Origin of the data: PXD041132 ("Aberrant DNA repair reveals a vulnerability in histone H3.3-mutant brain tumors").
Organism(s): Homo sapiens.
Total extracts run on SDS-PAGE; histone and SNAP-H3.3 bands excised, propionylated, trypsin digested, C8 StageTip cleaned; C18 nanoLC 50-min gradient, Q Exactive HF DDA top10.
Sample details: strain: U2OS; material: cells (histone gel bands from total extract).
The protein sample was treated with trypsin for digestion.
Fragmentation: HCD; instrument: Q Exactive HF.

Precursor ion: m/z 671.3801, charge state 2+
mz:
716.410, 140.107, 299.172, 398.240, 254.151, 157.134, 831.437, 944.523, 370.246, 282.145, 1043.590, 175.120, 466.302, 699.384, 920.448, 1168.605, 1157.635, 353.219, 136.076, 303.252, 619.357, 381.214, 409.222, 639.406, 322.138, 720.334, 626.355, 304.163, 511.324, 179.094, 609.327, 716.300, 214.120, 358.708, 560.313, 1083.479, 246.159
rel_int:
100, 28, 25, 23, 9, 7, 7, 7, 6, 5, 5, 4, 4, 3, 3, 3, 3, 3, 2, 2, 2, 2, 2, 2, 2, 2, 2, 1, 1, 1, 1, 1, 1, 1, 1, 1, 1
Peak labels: 175.12 is y1 +R | 246.16 is y2 +A | 409.22 is y3 +Y | 619.36 is y5 +PI | 716.41 is y6 +P | 358.71 is y6^2 | 831.44 is y7 +D | 944.52 is y8 +I | 1043.59 is y9 +V | 1157.64 is y10 +N | 299.17 is b2 +K[+56.0262]N | 398.24 is b3 +V | 511.32 is b4 +I | 626.36 is b5 +D | 699.38 is y6-17 | 282.15 is b2-17 | 381.21 is b3-17 | 609.33 is b5-17 | 157.13 is a1 | 370.25 is a3 | 214.12 is internal NV | 136.08 is Y immonium
Best match: K[+56.0262]NVIDPPIYAR
Confidence: 85%
Also possible: [+56.0262]-KNVIDPPIYAR, probability 5%
Too few site-determining ions to place the modification firmly.
Modifications: propionylation on K1 | Molecular formula: C62H100N16O17 | Error: +0.3 ppm | Share of listed intensity explained: 77% | Species: Homo sapiens